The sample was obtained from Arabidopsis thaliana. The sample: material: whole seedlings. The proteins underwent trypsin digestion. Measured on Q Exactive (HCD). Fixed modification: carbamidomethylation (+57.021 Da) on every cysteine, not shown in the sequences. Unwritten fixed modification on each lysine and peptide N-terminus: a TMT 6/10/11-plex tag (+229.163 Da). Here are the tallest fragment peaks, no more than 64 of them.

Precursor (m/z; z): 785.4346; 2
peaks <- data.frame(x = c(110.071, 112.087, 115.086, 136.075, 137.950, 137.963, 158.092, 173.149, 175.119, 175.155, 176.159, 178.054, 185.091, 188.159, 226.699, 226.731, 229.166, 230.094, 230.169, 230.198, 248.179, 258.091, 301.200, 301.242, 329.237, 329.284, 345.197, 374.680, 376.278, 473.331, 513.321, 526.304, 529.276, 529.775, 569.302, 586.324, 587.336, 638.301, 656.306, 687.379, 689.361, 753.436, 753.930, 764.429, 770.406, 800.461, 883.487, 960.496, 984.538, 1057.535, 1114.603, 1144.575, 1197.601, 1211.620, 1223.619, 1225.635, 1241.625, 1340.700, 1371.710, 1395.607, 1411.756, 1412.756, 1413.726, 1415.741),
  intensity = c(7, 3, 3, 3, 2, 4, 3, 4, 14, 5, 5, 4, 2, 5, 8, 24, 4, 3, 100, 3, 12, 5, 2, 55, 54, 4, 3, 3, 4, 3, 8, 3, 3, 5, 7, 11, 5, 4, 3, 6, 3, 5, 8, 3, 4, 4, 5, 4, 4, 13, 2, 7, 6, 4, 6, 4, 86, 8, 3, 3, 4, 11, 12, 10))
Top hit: VPSPCLTPIGSGR
Match probability: 99%
Chemical formula: C65[13C]4H117N18[15N]O20S | Calculated mass: 1568.8548 Da | Mass error: -0.1 ppm | Explained intensity: 66% | Backbone bonds with an ion: 8 of 12 | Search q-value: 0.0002
Annotation: 175.119 is y1, 586.324 is y6, 687.379 is y7, 800.461 is y8, 960.496 is y9, 1057.535 is y10, 529.276 is y10^2, 1144.575 is y11, 1241.625 is y12, 329.237 is b1, 513.321 is b3, 770.406 is b5, 883.487 is b6, 984.538 is b7, 158.092 is y1-NH3, 569.302 is y6-NH3, 1223.619 is y12-H2O, 301.242 is a1, 185.091 is PS internal, 230.094 is PC-CO internal, 258.091 is PC internal, 656.306 is PSPCLT internal, 112.087 is imm. R-NH3, 230.169 is intact tag, 587.336 is y6 M+1